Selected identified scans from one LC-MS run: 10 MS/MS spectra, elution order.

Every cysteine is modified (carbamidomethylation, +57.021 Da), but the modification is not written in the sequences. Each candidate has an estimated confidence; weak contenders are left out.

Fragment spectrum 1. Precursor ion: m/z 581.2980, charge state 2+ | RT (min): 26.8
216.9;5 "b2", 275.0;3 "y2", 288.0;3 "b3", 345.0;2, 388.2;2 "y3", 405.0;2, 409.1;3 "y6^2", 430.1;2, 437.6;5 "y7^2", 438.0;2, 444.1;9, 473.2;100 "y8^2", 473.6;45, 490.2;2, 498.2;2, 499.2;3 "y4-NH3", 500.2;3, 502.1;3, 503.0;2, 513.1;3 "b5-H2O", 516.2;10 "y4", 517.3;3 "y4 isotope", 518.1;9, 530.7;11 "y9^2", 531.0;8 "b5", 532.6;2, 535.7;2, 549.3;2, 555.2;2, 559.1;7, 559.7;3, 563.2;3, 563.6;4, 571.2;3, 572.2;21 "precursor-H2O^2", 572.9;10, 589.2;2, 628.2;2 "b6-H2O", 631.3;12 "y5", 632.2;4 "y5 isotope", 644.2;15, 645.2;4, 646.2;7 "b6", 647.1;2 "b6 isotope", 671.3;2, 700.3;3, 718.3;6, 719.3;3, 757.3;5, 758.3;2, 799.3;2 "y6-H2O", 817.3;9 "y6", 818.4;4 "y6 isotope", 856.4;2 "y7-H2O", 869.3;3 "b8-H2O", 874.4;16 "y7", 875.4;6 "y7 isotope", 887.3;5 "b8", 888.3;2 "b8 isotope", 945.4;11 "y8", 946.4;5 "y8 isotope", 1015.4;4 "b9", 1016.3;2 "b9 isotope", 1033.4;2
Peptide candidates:
- TDAGWDQLKK [0.99]
PTMs: none | Neutral mass: 1160.581 Da

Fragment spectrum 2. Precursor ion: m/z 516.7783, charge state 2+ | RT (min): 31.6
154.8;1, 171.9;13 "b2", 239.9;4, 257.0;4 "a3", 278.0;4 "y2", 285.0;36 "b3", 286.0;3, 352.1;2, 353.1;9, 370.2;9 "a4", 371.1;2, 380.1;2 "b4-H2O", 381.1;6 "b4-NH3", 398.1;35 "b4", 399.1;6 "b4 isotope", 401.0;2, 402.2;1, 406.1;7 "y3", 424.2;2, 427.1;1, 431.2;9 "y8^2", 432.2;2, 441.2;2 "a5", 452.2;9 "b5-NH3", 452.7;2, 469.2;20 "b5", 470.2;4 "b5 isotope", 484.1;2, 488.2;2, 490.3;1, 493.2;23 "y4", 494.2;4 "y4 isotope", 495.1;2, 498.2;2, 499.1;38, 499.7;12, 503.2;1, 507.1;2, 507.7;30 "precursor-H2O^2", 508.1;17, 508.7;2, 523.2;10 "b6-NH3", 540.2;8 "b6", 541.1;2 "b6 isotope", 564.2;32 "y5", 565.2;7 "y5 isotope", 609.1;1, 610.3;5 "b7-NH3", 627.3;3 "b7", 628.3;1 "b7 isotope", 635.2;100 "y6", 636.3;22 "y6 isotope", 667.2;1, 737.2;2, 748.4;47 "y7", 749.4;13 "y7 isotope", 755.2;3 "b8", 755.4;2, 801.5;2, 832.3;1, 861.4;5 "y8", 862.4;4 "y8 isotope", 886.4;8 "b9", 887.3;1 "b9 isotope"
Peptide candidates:
- GNLIAASQMK [0.99]
PTMs: none | Neutral mass: 1031.542 Da

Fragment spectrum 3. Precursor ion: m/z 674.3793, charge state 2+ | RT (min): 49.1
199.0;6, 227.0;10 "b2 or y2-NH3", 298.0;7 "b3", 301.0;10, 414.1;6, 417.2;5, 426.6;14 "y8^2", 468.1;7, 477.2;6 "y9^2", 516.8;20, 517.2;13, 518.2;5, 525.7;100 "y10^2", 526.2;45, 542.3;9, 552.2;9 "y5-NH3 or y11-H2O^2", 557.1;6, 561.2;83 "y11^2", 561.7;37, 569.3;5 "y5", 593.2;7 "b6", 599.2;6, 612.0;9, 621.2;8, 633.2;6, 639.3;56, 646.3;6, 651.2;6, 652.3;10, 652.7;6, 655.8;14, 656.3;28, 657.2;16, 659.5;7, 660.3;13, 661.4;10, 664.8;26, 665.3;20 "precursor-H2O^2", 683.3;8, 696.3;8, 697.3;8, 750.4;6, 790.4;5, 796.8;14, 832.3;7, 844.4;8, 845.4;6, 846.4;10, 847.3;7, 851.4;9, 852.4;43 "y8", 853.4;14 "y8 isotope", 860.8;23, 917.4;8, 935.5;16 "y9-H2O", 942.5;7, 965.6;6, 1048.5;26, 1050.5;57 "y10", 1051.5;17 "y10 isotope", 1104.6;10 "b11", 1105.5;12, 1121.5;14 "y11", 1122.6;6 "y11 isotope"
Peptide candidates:
- LLAPTPDAPVEPK [0.99]
PTMs: none | Neutral mass: 1346.744 Da

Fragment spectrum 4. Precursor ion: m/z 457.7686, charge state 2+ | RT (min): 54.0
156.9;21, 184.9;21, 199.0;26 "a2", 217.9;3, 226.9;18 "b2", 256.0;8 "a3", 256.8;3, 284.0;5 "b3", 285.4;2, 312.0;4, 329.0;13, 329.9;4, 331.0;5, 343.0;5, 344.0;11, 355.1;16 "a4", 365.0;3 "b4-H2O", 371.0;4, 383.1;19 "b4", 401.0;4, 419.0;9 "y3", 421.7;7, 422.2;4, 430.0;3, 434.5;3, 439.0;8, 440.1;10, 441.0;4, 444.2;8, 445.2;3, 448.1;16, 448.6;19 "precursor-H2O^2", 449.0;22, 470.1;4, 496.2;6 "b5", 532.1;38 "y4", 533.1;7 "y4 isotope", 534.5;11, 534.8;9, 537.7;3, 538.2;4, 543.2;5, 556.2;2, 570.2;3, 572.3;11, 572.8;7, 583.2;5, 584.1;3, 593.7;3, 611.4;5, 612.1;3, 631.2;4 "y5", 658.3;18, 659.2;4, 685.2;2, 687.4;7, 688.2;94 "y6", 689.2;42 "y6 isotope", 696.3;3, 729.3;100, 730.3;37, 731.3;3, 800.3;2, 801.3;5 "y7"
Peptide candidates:
- LLGVLEDR [0.99]
PTMs: none | Neutral mass: 913.523 Da

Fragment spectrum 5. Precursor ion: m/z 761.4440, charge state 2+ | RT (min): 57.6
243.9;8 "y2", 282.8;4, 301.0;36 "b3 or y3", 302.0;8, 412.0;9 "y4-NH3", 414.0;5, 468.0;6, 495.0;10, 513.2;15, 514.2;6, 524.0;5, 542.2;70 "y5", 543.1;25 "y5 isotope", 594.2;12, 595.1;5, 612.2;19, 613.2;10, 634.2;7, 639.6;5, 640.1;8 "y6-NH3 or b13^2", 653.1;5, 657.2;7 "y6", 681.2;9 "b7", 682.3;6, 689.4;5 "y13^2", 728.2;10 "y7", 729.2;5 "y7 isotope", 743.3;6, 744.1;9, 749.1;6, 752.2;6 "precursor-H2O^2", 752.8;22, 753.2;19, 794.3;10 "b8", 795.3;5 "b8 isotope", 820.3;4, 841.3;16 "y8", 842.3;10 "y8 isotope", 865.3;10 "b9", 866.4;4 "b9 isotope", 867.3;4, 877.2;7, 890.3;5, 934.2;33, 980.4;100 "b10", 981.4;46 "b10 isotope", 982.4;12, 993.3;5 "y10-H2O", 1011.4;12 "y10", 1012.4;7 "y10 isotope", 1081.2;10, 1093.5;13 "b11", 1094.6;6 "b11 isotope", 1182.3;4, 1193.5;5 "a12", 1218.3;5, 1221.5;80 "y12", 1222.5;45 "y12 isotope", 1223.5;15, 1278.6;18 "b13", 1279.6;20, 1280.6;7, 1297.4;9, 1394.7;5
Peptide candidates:
- SGRPIGILADLQGPK [0.90]
PTMs: none | Neutral mass: 1520.873 Da

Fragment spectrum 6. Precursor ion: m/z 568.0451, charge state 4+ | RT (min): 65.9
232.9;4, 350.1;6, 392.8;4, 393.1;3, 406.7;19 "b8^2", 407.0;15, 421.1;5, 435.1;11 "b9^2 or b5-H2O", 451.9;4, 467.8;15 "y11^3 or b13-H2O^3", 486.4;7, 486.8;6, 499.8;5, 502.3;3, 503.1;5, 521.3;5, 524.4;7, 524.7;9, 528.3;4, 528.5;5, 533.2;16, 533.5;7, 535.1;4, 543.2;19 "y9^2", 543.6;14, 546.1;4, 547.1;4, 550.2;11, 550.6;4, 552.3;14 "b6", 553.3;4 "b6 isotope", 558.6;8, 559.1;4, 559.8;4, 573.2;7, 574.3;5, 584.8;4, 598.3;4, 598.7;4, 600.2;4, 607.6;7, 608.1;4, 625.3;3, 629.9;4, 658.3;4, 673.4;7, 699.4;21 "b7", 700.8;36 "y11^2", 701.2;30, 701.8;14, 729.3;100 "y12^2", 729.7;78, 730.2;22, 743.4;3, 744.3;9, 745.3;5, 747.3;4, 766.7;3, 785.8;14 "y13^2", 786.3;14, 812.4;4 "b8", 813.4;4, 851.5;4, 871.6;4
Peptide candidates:
- AGKPVVFLGWEPHPMNTNFK [0.90]
PTMs: none | Neutral mass: 2268.151 Da

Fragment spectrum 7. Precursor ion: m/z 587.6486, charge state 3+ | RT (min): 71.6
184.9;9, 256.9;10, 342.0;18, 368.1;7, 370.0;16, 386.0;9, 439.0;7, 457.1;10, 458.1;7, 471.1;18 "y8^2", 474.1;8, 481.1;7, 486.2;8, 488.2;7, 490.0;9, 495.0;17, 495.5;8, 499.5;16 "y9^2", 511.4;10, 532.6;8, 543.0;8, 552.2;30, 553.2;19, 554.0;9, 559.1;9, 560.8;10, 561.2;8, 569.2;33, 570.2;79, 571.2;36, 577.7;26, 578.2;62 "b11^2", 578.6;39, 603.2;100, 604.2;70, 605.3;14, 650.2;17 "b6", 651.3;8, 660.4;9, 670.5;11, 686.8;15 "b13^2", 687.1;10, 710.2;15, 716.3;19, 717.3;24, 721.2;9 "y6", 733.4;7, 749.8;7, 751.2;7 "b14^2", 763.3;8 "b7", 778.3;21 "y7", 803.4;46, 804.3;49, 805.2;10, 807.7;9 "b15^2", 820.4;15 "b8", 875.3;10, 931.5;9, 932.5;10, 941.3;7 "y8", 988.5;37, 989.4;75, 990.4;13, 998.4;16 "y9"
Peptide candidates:
- HQVATLLGYGNFAELK [0.99]
PTMs: none | Neutral mass: 1759.924 Da

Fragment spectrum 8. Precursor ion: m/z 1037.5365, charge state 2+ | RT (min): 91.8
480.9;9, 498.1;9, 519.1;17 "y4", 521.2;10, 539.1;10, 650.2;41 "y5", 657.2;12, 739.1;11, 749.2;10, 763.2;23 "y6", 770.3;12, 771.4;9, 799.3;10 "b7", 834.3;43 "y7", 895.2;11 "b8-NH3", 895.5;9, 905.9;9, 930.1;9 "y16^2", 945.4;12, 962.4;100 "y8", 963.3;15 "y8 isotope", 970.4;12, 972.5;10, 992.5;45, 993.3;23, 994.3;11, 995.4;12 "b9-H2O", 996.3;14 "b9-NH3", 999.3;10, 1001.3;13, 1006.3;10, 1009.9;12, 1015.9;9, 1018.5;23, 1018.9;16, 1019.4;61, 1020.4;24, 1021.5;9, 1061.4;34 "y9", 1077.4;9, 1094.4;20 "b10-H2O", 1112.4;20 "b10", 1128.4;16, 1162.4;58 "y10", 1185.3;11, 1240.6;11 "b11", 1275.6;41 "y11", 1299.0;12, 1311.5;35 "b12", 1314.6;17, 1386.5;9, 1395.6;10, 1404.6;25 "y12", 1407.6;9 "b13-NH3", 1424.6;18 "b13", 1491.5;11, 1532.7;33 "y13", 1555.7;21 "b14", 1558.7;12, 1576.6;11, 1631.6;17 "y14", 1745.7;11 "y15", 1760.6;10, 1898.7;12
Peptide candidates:
- TNINVQELTVQALMTENR [0.99]
PTMs: none | Neutral mass: 2073.058 Da

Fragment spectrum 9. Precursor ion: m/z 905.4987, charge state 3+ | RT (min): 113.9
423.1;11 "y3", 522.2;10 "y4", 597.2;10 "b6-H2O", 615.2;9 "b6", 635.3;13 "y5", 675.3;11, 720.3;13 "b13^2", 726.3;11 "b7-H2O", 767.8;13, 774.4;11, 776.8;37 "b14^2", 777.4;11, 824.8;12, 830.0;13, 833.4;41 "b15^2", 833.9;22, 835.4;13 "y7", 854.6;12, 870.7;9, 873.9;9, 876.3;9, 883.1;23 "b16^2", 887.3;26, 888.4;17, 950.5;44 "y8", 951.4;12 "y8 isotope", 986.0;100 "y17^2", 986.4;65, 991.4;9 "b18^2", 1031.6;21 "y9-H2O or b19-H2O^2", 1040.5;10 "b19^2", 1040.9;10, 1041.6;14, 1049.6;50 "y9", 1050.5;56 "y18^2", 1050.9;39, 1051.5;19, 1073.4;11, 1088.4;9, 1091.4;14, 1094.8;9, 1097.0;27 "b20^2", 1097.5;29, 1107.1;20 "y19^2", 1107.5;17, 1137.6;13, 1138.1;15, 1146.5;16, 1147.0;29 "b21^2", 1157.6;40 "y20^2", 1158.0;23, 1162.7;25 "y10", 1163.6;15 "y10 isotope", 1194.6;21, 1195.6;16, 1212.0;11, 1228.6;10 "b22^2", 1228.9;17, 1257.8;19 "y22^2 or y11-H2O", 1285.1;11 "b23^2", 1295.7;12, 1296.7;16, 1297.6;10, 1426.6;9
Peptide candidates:
- LSAETLEPRPDTEILVDTVLVYLK [0.99]
PTMs: none | Neutral mass: 2713.474 Da

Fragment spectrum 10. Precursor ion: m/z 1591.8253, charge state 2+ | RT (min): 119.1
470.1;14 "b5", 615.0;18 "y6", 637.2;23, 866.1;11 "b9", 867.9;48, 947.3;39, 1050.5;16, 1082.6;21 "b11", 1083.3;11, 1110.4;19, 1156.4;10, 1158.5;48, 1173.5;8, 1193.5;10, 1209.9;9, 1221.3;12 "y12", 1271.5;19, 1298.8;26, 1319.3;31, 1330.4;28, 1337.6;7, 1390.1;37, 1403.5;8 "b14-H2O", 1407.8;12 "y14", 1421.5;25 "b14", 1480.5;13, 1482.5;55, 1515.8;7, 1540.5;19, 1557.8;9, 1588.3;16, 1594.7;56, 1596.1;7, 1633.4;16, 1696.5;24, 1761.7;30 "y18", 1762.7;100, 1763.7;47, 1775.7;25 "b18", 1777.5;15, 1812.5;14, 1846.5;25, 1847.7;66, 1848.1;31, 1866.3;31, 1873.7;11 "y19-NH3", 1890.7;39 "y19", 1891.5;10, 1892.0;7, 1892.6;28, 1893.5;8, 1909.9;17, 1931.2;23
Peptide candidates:
- DAGLLVIALDTPLEPADAADATFATDNLLAGK [0.90]
PTMs: none | Neutral mass: 3181.636 Da

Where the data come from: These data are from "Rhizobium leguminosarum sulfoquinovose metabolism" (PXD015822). The sample was prepared from Rhizobium cf. leguminosarum. Digestion enzyme: trypsin. Mass spectrometer LTQ Orbitrap Elite, fragmentation CID. The fragment scans are low resolution (about ±0.5 m/z).